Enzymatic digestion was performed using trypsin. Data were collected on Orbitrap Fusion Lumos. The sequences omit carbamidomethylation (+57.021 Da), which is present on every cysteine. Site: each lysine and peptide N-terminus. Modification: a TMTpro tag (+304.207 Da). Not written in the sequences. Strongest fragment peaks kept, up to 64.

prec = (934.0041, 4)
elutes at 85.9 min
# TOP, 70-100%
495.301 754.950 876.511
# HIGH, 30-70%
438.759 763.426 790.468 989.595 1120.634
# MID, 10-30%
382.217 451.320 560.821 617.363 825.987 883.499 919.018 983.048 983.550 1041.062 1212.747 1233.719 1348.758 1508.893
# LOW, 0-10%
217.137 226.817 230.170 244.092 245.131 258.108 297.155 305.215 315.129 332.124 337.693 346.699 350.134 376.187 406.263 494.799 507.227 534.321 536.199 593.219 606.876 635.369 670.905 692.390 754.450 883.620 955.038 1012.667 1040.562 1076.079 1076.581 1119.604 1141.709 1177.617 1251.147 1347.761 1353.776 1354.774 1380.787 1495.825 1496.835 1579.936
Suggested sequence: TQTGALIMIFDSADGAADAAPAQAEEKK (confidence 99%)
Molecular formula: C144[13C]21H269N35[15N]6O53S | Calculated mass: 3731.9862 Da | Error: +0.3 ppm | Matched intensity: 72% | Cleavages seen: 25 of 27 | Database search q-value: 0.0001 | Observed mass: 3731.987 Da
Fragment ions:
451.32: y1
883.62: y2
1012.67: y3
1141.71: y4
1212.75: y5
606.88: y5^2
670.91: y6^2
1508.89: y8
754.95: y8^2
1579.94: y9
790.47: y9^2
825.99: y10^2
883.50: y11^2
919.02: y12^2
983.05: y14^2
1040.56: y15^2
1076.08: y16^2
1119.60: y17^2
406.26: b1
534.32: b2
635.37: b3
692.39: b4
763.43: b5
876.51: b6
989.60: b7
1120.63: b8
1233.72: b9
1380.79: b10
1495.83: b11
617.36: b3-H2O
217.14: int IM-CO
244.09: int ADG
245.13: int IM
258.11: int AAD
297.16: int PAQ
315.13: int ADGA
332.12: int FDS-H2O
350.13: int FDS
376.19: int IFD
507.23: int MIFD
305.22: tag ion
983.55: y14^2+i
1041.06: y15^2+i
1076.58: y16^2+i
1496.84: b11+i